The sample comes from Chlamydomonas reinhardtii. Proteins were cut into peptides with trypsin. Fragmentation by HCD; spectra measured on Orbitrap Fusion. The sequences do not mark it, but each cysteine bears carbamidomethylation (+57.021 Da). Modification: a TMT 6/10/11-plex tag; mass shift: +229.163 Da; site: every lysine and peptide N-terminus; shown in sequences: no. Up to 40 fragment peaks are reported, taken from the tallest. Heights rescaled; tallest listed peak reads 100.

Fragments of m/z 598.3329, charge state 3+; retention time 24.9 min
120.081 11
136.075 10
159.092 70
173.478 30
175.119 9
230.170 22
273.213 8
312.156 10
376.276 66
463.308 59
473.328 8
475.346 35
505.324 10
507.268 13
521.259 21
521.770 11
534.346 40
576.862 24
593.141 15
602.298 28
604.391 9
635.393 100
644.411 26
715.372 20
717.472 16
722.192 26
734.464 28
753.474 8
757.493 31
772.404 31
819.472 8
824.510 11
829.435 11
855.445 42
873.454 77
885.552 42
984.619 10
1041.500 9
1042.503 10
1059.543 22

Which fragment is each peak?
376.28 y1; 463.31 y2; 534.35 y3; 635.39 y4; 734.46 y5; 602.30 b3; 772.40 b5; 873.45 b6; 855.45 b6-18; 1042.50 b7-17; 159.09 immonium W; 230.17 cleaved tag

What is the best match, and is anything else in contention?
* DEQLGTWVTASK (secure)

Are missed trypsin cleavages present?
Zero missed sites.

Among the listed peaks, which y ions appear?
y1, y2, y3, y4 and y5.